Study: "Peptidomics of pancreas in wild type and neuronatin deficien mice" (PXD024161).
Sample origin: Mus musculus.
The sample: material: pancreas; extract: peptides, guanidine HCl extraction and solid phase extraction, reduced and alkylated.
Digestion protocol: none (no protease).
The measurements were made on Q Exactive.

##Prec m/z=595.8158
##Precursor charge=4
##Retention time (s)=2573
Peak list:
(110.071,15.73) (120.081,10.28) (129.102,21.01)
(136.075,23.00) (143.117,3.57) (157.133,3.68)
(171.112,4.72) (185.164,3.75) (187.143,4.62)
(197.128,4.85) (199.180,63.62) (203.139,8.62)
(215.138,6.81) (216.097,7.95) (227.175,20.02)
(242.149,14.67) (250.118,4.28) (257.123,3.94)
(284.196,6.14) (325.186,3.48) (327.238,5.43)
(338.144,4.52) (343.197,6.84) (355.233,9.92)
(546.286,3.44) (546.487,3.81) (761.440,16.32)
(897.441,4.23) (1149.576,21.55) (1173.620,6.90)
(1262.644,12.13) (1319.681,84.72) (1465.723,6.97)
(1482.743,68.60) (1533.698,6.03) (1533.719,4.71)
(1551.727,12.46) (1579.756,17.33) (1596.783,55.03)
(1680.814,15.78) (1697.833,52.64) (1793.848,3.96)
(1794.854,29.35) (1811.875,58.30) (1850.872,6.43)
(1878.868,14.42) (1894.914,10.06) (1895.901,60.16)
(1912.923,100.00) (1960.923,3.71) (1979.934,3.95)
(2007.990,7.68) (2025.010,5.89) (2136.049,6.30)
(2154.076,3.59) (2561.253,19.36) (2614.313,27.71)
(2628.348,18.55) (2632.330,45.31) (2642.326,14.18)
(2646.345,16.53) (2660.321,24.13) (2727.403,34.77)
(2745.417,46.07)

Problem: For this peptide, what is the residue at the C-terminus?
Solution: Q, glutamine.

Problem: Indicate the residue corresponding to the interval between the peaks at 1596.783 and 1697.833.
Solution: Subtraction gives 101.050, which matches the residue mass of threonine (T) (101.048).

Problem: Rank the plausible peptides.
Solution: IIGAITNTNYGIC(+57.02)LDSRRSKQ
Probability: 99%
Could also be: none found

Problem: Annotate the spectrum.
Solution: 136.075: imm Y | 143.117: int(IG-CO) | 171.112: int(IG) | 187.143: int(IT-CO) | 197.128: int(IT-H2O) | 199.180: a2+ | 215.138: int(IT) | 216.097: int(TN) | 227.175: b2+ | 242.149: int(IGA) | 284.196: b3+ | 327.238: a4+ | 343.197: int(GAIT) | 355.233: b4+ | 761.440: y6+ | 897.441: y15-H2O++ | 1149.576: y9+ | 1319.681: y11+ | 1465.723: y12-NH3+ | 1482.743: y12+ | 1579.756: y13-NH3+ | 1596.783: y13+ | 1680.814: y14-NH3+ | 1697.833: y14+ | 1794.854: y15-NH3+ | 1811.875: y15+ | 1894.914: y16-H2O+ | 1895.901: y16-NH3+ | 1912.923: y16+ | 2007.990: y17-H2O+ | 2136.049: y19-H2O+ | 2154.076: y19+

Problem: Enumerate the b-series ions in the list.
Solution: b2, b3 and b4.